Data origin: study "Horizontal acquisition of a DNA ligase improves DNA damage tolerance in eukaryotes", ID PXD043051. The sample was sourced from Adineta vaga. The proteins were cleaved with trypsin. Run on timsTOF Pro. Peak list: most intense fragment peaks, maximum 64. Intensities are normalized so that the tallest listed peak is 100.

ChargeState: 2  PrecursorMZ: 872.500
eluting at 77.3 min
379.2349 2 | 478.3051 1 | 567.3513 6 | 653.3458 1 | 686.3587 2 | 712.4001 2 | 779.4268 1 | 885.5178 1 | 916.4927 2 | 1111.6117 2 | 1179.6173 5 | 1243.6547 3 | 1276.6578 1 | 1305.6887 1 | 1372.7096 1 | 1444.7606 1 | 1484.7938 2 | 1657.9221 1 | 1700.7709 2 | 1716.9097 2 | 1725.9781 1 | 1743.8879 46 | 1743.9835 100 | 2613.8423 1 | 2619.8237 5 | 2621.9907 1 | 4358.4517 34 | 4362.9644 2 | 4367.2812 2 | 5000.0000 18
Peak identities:
| m/z | ion |
|---|---|
| 885.5178 | y8 |
| 712.4001 | b6 |
| 916.4927 | b8 +FG |
| 1243.6547 | b11 +PVM |
| 686.3587 | b12^2+ +Q |
| 1484.7938 | b13 +I |
| 1743.9835 | p |
Rank 1: IAREEIFGPVMQILK
Reliability: 90%
Formula: C80H134N20O21S
Intensity explained: 45%
Neutral mass: 1742.985 Da